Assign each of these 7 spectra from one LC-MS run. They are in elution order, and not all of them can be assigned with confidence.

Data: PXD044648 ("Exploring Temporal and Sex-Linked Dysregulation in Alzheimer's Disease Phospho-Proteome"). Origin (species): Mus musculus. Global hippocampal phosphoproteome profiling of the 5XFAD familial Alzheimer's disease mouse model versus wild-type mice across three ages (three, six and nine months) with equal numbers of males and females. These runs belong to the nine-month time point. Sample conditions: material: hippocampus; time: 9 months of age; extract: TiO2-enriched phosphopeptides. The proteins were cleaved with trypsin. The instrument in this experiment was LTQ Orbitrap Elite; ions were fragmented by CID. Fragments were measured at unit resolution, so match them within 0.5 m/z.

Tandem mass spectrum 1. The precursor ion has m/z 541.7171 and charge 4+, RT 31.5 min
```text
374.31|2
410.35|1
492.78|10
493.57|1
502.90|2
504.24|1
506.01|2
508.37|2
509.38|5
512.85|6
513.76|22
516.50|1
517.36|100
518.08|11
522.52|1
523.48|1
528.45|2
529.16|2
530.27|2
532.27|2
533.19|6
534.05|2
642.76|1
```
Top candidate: THS[+79.9663]REQS[+79.9663]SQESGEETRR [very low]; else THS[+79.9663]REQSSQES[+79.9663]GEETRR [very low]; else T[+79.9663]HSREQSSQES[+79.9663]GEETRR [very low]; else T[+79.9663]HSREQS[+79.9663]SQESGEETRR [very low]
Interpreted peaks, assuming the first: {"517.36": "precursor-H3PO4 4+"}

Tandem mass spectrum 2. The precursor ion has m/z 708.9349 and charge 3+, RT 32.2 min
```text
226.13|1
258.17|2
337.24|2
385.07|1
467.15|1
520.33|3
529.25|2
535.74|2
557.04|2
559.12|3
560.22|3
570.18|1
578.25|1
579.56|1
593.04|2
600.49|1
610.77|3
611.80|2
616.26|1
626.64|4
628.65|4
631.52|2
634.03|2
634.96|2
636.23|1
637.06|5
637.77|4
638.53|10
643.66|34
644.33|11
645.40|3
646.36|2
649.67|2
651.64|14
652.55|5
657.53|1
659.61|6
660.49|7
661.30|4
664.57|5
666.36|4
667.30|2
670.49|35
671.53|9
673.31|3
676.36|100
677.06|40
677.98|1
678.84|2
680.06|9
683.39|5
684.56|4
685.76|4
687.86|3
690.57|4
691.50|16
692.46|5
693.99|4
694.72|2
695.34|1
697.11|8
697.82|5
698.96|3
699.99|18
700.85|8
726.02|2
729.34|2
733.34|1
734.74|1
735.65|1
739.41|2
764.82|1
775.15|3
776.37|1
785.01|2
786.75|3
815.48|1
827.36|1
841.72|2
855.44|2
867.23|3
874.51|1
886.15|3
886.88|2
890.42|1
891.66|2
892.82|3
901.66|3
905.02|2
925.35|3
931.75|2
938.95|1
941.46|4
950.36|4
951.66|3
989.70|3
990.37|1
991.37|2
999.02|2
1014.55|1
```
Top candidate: KPESSKDS[+79.9663]S[+79.9663]EDESGPEEK [very low]; else KPES[+79.9663]SKDSS[+79.9663]EDESGPEEK [very low]; else KPESS[+79.9663]KDSS[+79.9663]EDESGPEEK [very low]; else KPES[+79.9663]SKDSSEDES[+79.9663]GPEEK [very low]
Interpreted peaks, assuming the first: {"626.64": "b11-H3PO4 2+", "676.36": "precursor-H3PO4 3+", "691.50": "b12-H3PO4 2+", "925.35": "b16 2+"}

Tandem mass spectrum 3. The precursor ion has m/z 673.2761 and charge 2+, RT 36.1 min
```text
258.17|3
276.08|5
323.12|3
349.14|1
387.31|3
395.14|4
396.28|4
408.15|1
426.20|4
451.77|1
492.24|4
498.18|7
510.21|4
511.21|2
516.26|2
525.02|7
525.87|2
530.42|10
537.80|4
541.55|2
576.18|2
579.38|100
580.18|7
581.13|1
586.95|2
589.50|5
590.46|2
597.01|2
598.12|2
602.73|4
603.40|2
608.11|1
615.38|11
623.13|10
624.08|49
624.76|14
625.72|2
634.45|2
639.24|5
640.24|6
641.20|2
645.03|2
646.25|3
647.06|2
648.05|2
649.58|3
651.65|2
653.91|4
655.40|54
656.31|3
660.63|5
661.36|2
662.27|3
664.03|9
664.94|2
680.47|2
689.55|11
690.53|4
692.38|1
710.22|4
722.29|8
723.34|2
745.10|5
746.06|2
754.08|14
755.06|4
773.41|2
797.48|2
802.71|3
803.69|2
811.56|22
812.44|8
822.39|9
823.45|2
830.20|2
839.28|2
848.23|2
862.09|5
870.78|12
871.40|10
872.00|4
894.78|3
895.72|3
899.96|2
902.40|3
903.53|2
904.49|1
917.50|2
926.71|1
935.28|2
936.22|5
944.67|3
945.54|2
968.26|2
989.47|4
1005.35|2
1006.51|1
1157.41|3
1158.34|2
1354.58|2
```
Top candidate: STPAS[+79.9663]PVQSPS[+79.9663]K [low]; else STPAS[+79.9663]PVQS[+79.9663]PSK [low]
Interpreted peaks, assuming the first: {"258.17": "a3", "426.20": "b5-H3PO4", "498.18": "y4", "530.42": "y10-H3PO4 2+", "579.38": "y10 2+", "624.08": "precursor-H3PO4 2+", "664.03": "precursor-H2O 2+", "822.39": "y7", "823.45": "y7 iso1", "848.23": "b8", "935.28": "b9", "989.47": "y8", "1157.41": "y10", "1158.34": "y10 iso1"}

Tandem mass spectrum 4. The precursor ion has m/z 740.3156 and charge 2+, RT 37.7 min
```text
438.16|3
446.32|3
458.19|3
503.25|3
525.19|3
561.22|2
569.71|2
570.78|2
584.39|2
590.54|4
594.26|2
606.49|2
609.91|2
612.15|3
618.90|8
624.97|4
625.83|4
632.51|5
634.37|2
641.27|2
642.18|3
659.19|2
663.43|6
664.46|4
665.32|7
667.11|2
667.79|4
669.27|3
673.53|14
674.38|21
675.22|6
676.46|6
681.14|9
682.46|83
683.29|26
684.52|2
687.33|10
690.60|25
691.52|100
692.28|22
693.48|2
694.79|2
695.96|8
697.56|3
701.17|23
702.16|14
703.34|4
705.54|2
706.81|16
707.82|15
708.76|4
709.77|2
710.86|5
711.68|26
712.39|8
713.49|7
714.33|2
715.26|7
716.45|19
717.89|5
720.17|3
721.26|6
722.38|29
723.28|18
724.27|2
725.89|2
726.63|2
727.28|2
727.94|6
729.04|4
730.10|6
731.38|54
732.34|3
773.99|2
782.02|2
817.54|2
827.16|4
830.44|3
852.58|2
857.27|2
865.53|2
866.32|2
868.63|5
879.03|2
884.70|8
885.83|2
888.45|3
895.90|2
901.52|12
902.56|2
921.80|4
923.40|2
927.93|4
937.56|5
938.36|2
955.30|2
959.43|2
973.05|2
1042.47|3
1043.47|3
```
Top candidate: DQGHSSS[+79.9663]PTGSLAR [fairly high]; else DQGHSS[+79.9663]SPTGSLAR [very low]
Interpreted peaks, assuming the first: {"438.16": "b4", "446.32": "y4", "503.25": "y5", "525.19": "b5", "594.26": "b6-H2O", "612.15": "b6", "681.14": "b7-H3PO4", "682.46": "y13 2+", "691.52": "precursor-H3PO4 2+", "701.17": "y7", "731.38": "precursor-H2O 2+", "1042.47": "y10"}

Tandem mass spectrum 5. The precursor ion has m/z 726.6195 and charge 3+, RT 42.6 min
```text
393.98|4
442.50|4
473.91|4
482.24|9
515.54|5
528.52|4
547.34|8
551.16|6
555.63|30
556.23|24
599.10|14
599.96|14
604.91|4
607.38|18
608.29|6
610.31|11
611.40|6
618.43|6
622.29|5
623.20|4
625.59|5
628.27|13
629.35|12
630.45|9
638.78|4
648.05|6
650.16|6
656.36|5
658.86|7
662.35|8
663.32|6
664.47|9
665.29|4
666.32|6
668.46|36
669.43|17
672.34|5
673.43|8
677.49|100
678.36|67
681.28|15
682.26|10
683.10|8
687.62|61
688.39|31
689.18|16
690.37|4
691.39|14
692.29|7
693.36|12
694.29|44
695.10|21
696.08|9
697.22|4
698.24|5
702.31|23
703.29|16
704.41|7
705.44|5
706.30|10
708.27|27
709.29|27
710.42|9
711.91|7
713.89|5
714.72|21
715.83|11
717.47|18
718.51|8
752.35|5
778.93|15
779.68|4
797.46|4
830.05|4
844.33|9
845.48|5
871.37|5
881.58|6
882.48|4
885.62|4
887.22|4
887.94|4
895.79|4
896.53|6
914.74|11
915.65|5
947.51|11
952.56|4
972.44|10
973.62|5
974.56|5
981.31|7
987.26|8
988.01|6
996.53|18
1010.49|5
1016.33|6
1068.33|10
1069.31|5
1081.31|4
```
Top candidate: SVYSGQDDES[+79.9663]PESSPEEQK [low]; else SVYSGQDDESPES[+79.9663]SPEEQK [very low]; else SVYSGQDDESPESS[+79.9663]PEEQK [very low]
Interpreted peaks, assuming the first: {"599.10": "y10 2+", "622.29": "b6", "687.62": "b12 2+", "694.29": "precursor-H3PO4 3+", "717.47": "y6", "718.51": "y6 iso1", "778.93": "y13 2+", "914.74": "y16 2+", "947.51": "y17-H3PO4 2+", "981.31": "b9", "996.53": "y17 2+"}

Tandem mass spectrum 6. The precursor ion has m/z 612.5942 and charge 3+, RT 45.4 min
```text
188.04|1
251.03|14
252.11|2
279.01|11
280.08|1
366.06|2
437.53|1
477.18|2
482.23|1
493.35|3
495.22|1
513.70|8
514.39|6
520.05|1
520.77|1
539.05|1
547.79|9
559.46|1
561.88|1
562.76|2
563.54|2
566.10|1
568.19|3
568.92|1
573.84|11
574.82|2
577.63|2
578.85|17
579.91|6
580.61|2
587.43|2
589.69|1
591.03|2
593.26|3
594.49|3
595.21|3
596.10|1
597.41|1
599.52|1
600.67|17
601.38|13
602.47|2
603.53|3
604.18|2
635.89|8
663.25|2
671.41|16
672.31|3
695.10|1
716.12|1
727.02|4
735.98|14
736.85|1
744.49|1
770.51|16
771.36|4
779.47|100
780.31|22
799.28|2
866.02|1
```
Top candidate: DYSEADGLSERTT[+79.9663]PSK [very low]; else DYSEADGLSERT[+79.9663]TPSK [very low]; else DYSEADGLSERTTPS[+79.9663]K [very low]; else DYSEADGLS[+79.9663]ERTTPSK [very low]
Interpreted peaks, assuming the first: {"251.03": "a2", "279.01": "b2", "366.06": "b3", "493.35": "y8 2+", "595.21": "y5-H2O", "635.89": "y11 2+", "671.41": "y6-H3PO4 or y12 2+", "735.98": "y13 2+", "770.51": "y14-H2O 2+", "779.47": "y14 2+"}

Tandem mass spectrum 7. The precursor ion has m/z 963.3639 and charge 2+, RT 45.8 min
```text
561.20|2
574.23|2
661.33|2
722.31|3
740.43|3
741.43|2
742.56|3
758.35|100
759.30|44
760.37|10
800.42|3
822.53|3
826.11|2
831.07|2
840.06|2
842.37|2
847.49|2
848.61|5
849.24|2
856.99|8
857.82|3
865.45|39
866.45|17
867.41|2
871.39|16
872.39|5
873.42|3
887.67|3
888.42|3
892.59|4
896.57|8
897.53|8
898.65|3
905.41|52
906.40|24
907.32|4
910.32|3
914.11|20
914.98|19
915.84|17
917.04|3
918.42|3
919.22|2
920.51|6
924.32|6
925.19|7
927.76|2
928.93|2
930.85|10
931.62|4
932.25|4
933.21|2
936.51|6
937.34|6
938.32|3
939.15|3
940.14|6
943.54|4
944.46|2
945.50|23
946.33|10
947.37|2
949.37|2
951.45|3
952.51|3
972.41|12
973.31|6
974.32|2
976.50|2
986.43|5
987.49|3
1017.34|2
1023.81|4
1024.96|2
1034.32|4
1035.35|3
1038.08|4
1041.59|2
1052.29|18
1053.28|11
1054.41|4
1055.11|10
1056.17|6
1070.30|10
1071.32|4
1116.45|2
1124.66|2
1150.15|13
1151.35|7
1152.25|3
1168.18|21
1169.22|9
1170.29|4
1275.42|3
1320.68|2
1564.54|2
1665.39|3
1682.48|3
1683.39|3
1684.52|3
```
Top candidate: TQS[+79.9663]SS[+79.9663]C[+57.0215]EDLPSTTQPK [very low]; else TQS[+79.9663]S[+79.9663]SC[+57.0215]EDLPSTTQPK [very low]; else TQSS[+79.9663]S[+79.9663]C[+57.0215]EDLPSTTQPK [very low]; else T[+79.9663]QSSS[+79.9663]C[+57.0215]EDLPSTTQPK [very low]
Interpreted peaks, assuming the first: {"574.23": "y5", "661.33": "y6", "758.35": "y7", "759.30": "y7 iso1", "871.39": "y8", "872.39": "y8 iso1", "914.11": "precursor-H3PO4 2+", "940.14": "b7", "986.43": "y9", "987.49": "y9 iso1", "1038.08": "b8-NH3", "1055.11": "b8", "1056.17": "b8 iso1", "1070.30": "b9-H3PO4", "1071.32": "b9-H3PO4 iso1", "1150.15": "b9-H2O", "1168.18": "b9", "1169.22": "b9 iso1", "1275.42": "y11", "1665.39": "b14-NH3", "1682.48": "b14", "1683.39": "b14 iso1"}